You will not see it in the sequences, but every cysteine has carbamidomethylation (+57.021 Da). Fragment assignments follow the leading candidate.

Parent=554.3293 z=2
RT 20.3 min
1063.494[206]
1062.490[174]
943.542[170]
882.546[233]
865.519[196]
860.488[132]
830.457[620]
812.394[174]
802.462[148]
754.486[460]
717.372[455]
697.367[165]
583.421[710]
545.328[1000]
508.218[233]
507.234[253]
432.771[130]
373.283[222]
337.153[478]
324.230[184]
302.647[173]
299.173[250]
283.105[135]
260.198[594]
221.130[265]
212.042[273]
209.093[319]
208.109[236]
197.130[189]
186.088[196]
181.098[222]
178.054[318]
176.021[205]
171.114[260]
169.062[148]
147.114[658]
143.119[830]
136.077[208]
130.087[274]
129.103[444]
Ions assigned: y1 at 147.114 | y2 at 260.198 | y3 at 373.283 | y5 at 583.421 | y7 at 754.486 | y8 at 882.546 | y1-H2O at 129.103 | y1-NH3 at 130.087 | y8-NH3 at 865.519 | b2-H2O at 208.109 | b2-NH3 at 209.093 | b3-NH3 at 337.153 | b5-H2O at 507.234 | b5-NH3 at 508.218 | b7-H2O at 717.372 | b8-H2O at 830.457 | b9-H2O at 943.542 | precursor-H2O^2 at 545.328 | QG internal at 186.088 | PLI internal at 324.230
Candidate: QPQGNPLIIK
Estimated confidence: very strong, 99%
Competing matches: none in contention
PTMs: none | Formula: C50H86N14O14 | Calculated mass: 1106.6448 Da | Explained intensity: 63% | Protein: SPFH domain / Band 7 family protein (KsCSTR_06150, Q1PZW6) | Protein positions: 98-107 | Precursor neutral mass: 1106.644 Da | Order not shown by the fragments: Q1-P2, G4-N5, P6-L7
Probably mixed in: GLQLGQSYDGHNIEK, charge 3, m/z 553.61; its peaks: b2 at 171.114 | b3 at 299.173 | y6 at 697.367 | y7 at 812.394 | y9 at 1062.490

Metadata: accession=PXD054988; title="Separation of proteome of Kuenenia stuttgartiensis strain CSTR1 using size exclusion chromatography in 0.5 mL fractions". Species of origin: Candidatus Kuenenia stuttgartensis. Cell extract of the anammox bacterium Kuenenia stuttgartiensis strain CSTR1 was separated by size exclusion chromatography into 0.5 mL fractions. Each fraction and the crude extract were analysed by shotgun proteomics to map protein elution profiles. Sample details: run type: fraction series; strain: CSTR1; material: cell extract; extract: size exclusion fraction F4 (0.5 mL); fraction: F4. Digested with trypsin. Setup: Orbitrap Fusion, HCD.